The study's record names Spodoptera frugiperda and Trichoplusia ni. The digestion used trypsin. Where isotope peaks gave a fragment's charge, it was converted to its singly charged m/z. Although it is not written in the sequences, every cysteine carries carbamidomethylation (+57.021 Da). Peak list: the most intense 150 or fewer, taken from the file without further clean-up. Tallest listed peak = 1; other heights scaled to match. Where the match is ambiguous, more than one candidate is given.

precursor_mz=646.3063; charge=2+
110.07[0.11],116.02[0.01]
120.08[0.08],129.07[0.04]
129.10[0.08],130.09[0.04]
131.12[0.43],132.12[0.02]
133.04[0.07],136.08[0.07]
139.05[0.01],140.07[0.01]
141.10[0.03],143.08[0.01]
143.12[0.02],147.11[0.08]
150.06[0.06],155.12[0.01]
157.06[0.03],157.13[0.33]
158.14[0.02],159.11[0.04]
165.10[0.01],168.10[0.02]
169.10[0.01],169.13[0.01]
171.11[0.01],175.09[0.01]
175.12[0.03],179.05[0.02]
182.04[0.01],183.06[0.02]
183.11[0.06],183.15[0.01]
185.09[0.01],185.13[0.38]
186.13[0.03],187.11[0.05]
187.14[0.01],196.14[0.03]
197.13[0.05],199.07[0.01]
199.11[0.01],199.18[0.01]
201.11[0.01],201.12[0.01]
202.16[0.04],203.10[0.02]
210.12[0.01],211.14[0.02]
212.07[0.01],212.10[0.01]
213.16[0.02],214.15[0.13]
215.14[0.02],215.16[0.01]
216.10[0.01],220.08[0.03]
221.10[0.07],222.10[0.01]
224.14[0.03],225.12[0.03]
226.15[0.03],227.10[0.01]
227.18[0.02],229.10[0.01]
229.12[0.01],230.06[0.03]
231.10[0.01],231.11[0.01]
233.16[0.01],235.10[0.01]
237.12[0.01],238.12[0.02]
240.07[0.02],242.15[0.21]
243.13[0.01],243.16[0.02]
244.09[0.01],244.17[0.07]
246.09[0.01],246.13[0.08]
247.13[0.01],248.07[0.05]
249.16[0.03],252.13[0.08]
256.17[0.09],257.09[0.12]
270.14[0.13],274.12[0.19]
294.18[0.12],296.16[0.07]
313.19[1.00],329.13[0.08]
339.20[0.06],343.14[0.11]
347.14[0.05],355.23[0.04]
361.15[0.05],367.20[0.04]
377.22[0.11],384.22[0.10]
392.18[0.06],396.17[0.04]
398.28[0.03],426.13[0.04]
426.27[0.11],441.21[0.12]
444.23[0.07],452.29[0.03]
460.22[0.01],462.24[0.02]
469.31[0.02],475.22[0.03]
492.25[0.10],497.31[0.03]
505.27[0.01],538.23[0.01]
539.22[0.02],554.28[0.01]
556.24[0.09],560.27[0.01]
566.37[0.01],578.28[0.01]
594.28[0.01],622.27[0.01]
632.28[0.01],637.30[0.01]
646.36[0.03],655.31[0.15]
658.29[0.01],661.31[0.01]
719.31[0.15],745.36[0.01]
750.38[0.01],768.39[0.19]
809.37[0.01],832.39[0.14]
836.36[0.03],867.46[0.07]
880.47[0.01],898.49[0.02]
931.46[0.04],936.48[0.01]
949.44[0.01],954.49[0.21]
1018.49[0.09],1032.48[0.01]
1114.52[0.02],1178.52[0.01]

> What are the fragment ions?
[(120.08, "immonium F"), (129.10, "y1-H2O"), (130.09, "y1-NH3"), (133.04, "immonium C(cam)"), (136.08, "immonium Y"), (147.11, "y1"), (246.13, "a2"), (247.13, "a2 isotope"), (274.12, "b2"), (294.18, "y2"), (343.14, "b3-H2O"), (361.15, "b3"), (377.22, "y3-CH4SO"), (441.21, "y3"), (460.22, "b4"), (492.25, "y4-CH4SO"), (538.23, "y4-H2O"), (539.22, "y4-NH3"), (556.24, "y4"), (637.30, "p-H2O^2+"), (655.31, "y5-CH4SO"), (719.31, "y5"), (768.39, "y6-CH4SO"), (832.39, "y6"), (867.46, "y7-CH4SO"), (931.46, "y7"), (954.49, "y8-CH4SO"), (1018.49, "y8"), (1114.52, "y9-CH4SO"), (1178.52, "y9")]

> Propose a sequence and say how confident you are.
LCSVLYDM[+15.9949]FK
Est. probability: 90%
Other candidates: LCSVIYDMYK 10%

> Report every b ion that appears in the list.
b2, b3 and b4.